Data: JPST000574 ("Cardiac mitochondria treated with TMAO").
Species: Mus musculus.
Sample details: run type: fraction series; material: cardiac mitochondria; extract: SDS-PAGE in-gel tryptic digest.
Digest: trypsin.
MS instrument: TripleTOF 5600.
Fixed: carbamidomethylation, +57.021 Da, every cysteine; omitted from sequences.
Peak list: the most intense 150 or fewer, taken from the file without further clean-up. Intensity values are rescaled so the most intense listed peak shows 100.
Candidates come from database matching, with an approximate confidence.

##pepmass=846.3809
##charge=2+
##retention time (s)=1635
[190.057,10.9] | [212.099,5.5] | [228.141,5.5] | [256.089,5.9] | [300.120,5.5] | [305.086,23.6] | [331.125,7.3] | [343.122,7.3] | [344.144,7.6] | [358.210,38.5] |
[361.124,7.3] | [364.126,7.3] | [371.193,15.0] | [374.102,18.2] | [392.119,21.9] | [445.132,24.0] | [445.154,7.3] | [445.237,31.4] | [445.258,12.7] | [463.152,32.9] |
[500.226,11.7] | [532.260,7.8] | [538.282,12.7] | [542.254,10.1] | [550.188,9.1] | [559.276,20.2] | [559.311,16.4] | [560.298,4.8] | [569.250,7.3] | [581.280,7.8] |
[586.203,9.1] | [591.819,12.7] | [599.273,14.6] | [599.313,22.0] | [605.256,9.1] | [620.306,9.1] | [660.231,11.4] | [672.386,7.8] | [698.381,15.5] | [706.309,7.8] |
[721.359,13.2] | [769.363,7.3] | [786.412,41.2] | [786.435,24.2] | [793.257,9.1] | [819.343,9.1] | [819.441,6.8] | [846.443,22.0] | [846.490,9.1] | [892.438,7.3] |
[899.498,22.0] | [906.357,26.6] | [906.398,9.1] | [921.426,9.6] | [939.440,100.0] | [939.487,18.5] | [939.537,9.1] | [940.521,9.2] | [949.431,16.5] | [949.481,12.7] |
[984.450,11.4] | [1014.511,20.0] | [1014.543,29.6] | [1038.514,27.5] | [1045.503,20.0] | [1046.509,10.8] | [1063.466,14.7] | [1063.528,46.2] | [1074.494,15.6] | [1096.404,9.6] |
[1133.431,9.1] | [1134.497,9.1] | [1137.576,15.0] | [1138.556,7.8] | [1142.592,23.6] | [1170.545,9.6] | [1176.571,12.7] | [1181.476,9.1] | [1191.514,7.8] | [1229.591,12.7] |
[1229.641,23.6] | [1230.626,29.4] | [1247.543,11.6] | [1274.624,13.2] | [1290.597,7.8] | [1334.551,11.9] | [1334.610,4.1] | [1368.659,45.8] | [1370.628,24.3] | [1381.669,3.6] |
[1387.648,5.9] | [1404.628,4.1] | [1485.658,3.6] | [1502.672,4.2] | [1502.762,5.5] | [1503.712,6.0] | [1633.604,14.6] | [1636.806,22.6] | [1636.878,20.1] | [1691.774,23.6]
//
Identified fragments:
- b1, 190.057
- b2, 305.086
- int(SQD), 331.125
- y3, 358.210
- a3, 364.126
- b3-H2O, 374.102
- b3, 392.119
- b4-H2O, 445.132
- y4, 445.237
- b4, 463.152
- y5-NH3, 542.254
- b5, 550.188
- y5, 559.276
- b6-H2O, 660.231
- y7, 786.412
- b7, 793.257
- y8, 899.498
- b8, 906.357
- y9, 1014.511
- y10, 1142.592
- y11, 1229.591
- b11, 1247.543
- b12, 1334.551
- y13-NH3, 1370.628
- y14-NH3, 1485.658
Peptide call: [Acetyl]-M[Oxidation]DSASQDINLNSPNK (high, 99%)
Mods: acetylation on the N-terminus and oxidation on M1; Precursor error: +0.2 ppm; Bond coverage: 11 of 14; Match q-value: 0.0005; Source protein: Tumor protein D54 (Tpd52l2, Q9CYZ2); Position in protein: 1-15; Species: Mus musculus; Observed mass: 1690.747 Da; Order taken from the database: N9-L10, P13-K15